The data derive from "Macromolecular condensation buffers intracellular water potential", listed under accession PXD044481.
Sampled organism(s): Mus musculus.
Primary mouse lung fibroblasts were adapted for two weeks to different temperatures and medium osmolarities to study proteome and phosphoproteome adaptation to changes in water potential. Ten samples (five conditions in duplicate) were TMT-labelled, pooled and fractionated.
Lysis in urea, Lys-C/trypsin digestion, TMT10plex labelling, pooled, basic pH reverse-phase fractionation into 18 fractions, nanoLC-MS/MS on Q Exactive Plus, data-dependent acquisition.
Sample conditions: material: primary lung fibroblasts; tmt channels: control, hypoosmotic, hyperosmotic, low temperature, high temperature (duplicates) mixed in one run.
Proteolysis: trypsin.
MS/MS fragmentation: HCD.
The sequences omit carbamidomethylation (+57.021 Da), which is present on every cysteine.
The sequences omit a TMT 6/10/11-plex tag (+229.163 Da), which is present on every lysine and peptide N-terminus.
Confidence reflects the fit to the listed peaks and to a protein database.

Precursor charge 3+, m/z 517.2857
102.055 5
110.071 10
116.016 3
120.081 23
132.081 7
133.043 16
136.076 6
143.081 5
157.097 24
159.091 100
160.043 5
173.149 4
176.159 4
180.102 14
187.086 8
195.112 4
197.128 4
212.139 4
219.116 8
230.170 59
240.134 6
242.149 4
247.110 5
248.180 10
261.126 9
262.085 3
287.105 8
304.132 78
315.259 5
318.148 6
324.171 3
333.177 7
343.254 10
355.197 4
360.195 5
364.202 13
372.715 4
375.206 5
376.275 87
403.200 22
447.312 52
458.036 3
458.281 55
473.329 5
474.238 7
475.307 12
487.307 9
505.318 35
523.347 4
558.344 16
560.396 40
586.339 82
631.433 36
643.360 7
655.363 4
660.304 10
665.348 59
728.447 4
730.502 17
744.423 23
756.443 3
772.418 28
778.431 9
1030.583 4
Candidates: {"LDQWLCEK": "99%"}
Molecular formula: C64[13C]8H114N14[15N]2O19S; Calculated mass: 1548.8376 Da; Matched intensity: 56%; Backbone bonds with an ion: 7 of 7; From protein: Alpha-lactalbumin (LALBA, P00711); Position in protein: 134-141; Taxon: Bos taurus; Order not shown by the fragments: none
What each peak is:
| m/z | ion |
|---|---|
| 376.275 | y(1)+ |
| 505.318 | y(2)+ |
| 665.348 | y(3)+ |
| 333.177 | y(3)++ |
| 778.431 | y(4)+ |
| 403.200 | y(7)+++ |
| 343.254 | b(1)+ |
| 458.281 | b(2)+ |
| 586.339 | b(3)+ |
| 772.418 | b(4)+ |
| 487.307 | y(2)-H2O+ |
| 324.171 | y(3)-H2O++ |
| 315.259 | a(1)+ |
| 558.344 | a(3)+ |
| 744.423 | a(4)+ |
| 102.055 | immonium E |
| 133.043 | immonium C(cam) |
| 159.091 | immonium W |
| 230.170 | whole tag |